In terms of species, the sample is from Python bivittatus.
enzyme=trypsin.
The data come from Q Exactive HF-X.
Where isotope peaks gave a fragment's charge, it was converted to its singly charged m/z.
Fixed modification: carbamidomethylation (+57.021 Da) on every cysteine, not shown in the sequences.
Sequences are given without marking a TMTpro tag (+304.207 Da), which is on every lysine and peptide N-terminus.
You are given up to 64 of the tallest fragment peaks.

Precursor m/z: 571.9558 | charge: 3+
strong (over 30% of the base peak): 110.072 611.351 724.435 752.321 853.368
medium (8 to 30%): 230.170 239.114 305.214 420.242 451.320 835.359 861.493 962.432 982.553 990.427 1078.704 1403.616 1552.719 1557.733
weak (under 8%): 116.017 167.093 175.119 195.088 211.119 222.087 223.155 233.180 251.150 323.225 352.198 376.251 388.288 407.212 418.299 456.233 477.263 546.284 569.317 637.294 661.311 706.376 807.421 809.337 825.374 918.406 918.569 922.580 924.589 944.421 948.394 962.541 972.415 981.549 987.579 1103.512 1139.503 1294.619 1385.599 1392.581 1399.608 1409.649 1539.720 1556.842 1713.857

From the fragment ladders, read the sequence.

Since the precursor at m/z 571.9558 has charge 3+, its neutral mass is 1712.846 Da.

y-ion ladder, read starting at the C-terminus, from H2O plus a proton (19.018):
y1 451.320: +432.302 = K(+304.21)
y2 611.351: +160.031 = C(+57.02)
y3 724.435: +113.084 = L/I
y4 861.493: +137.058 = H
y5 962.541: +101.048 = T
y? 1294.619: +332.078 = an open gap
Interval from the last y ion to the full peptide (MH+): 419.23 = D with the terminal +304.21

b ladder (N-terminus first), start = proton (1.007):
b1 420.242: +419.235 = D with the terminal +304.21
b2 477.263: +57.021 = G
b3 637.294: +160.031 = C(+57.02)
b4 752.321: +115.027 = D
b5 853.368: +101.047 = T
b6 990.427: +137.059 = H
b7 1103.512: +113.085 = L/I
Subtracting water and the last b ion from MH+: 592.33 = a gap (could be C(+57.02) + K(+304.21), in either order)

Peptide: DGCDTHLCK | calculated mass: 1712.847 Da. These steps cannot tell L from I.

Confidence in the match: 0.99
Interpreted peaks: 110.072: immonium H | 211.119: internal TH-CO | 223.155: internal HL-CO | 239.114: internal TH | 251.150: internal HL | 305.214: intact tag | 352.198: internal THL | 420.242: b(1) | 451.320: y(1) | 477.263: b(2) | 611.351: y(2) | 637.294: b(3) | 724.435: y(3) | 752.321: b(4) | 825.374: a(5) | 835.359: b(5)-H2O | 853.368: b(5) | 861.493: y(4) | 962.432: a(6) | 962.541: y(5) | 972.415: b(6)-H2O | 990.427: b(6) | 1103.512: b(7) | 1294.619: y(8) | 1713.857: prec